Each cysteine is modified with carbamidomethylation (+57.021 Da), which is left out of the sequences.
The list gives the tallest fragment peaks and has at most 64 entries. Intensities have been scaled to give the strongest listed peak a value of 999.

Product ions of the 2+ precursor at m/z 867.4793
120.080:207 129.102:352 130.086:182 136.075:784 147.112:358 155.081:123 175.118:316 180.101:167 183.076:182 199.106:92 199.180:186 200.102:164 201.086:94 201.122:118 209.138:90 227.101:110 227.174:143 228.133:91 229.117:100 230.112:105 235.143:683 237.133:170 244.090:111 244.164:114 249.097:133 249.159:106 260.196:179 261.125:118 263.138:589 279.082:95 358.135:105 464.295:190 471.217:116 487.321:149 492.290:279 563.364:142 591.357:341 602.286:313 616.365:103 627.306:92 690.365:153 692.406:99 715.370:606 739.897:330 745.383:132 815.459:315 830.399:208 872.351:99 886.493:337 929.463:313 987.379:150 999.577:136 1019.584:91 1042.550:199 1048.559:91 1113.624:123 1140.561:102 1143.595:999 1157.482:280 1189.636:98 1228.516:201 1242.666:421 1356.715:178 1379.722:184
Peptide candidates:
1) LLQHVTIVDLPGTGDR (confidence 80%)
2) LLQHVTLVDLPGTGDR (confidence 15%)
Precursor neutral mass: 1732.944 Da
Fragment assignments for the first candidate: 175.12 [y1+]; 199.18 [a2+]; 227.17 [b2+]; 464.30 [a4+]; 492.29 [b4+]; 563.36 [a5+]; 591.36 [b5+]; 602.29 [y6+]; 690.37 [y13++]; 692.41 [b6+]; 715.37 [y7+]; 745.38 [y14-H2O++]; 830.40 [y8+]; 929.46 [y9+]; 1019.58 [b9+]; 1042.55 [y10+]; 1143.60 [y11+]; 1242.67 [y12+]; 1379.72 [y13+]

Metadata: Organism: Sparus aurata. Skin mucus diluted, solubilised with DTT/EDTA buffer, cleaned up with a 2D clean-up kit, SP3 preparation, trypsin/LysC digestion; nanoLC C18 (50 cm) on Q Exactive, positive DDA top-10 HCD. Recorded for this sample: material: skin mucus; treatment: hypoxia. The proteins had been digested by trypsin. The instrument in this experiment was Q Exactive.